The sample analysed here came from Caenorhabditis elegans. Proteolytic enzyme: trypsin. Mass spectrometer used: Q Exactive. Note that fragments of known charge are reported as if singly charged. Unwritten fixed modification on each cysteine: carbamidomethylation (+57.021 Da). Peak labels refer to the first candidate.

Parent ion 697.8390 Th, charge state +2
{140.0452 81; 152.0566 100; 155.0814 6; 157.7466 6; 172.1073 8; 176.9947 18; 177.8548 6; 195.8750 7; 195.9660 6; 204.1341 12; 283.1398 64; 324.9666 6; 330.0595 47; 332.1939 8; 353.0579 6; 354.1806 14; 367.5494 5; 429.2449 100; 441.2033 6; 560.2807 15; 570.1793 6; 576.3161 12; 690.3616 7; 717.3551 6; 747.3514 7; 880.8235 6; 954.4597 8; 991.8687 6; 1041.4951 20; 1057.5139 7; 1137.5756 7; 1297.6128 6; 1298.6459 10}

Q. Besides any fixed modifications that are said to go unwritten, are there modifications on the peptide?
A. None.

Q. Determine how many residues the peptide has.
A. Peptide length = 14 residues.

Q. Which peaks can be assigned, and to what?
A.
204.1341 → y2
332.1939 → y4
429.2449 → y5
576.3161 → y6
690.3616 → y7
954.4597 → y9
1041.4951 → y10
1297.6128 → y13
155.0814 → b2
283.1398 → b3
354.1806 → b4
441.2033 → b5

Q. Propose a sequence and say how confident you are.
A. PGQASTYNFPGAGK
Reliability: secure

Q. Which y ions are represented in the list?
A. y2, y4, y5, y6, y7, y9, y10 and y13.

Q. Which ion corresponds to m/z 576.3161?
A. The peak at m/z 576.3161 is the ion y6, which here means the last 6 residues (FPGAGK), charge 1+.

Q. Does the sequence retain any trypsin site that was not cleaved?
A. No missed cleavages.